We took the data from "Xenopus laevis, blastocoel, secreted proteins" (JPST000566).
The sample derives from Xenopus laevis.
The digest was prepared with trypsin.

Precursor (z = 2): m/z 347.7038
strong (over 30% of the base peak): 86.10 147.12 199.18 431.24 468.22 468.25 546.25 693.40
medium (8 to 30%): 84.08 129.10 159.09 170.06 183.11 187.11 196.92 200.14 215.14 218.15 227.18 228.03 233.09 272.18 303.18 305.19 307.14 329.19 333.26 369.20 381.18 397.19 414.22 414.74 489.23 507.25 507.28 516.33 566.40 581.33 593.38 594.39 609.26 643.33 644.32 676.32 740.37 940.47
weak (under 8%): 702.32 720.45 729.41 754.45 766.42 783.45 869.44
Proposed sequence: unassigned
Observed mass: 693.393 Da